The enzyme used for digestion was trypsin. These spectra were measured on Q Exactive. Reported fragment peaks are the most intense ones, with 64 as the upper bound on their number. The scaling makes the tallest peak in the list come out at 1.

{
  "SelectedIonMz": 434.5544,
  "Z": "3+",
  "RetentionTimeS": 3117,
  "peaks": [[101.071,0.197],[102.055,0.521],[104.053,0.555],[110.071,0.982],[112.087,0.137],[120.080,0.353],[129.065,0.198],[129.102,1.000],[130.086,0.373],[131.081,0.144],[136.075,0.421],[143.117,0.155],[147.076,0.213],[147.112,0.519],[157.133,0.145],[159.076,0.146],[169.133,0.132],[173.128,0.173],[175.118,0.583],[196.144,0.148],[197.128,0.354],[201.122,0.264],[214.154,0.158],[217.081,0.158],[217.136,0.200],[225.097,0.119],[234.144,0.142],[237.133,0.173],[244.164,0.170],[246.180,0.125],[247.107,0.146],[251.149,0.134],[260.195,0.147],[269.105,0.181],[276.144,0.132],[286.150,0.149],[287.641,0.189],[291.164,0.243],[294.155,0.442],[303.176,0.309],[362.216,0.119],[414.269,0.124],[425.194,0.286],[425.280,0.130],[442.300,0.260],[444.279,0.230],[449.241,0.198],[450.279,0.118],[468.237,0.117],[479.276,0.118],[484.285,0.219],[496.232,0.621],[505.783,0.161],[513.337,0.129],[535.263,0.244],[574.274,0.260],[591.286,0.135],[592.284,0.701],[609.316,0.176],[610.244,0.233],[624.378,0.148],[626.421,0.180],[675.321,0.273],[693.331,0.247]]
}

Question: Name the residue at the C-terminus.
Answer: R, arginine.

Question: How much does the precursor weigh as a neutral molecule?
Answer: With 1.00728 as the proton mass, (m/z − 1.00728) × 3 = 1300.641 Da.

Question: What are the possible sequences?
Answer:
1. GVHMAITGTMQR | high, 99%

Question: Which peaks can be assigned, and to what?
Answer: 101.07 = imm(Q), 104.05 = imm(M), 110.07 = imm(H), 112.09 = imm(R-NH3), 129.10 = a2, 131.08 = int(TG-CO), 159.08 = int(TG), 175.12 = y1, 237.13 = int(VH), 269.11 = int(HM), 276.14 = b3-H2O, 286.15 = y2-NH3, 287.64 = y5-H2O^2, 294.16 = b3, 303.18 = y2, 425.19 = b4, 468.24 = a5, 496.23 = b5, 535.26 = y4, 574.27 = y5-H2O, 592.28 = y5, 609.32 = b6, 675.32 = y6-H2O, 693.33 = y6

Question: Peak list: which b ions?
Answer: b3, b4, b5 and b6.

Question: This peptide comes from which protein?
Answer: Desmoplakin b (LOC115591463, A0A671W225), residues 181 to 192.

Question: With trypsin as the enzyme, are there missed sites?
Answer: Count: 0.

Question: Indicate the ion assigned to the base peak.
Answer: What appears at m/z 129.102 is a2, namely the first 2 residues (GV), charge 1+, minus CO.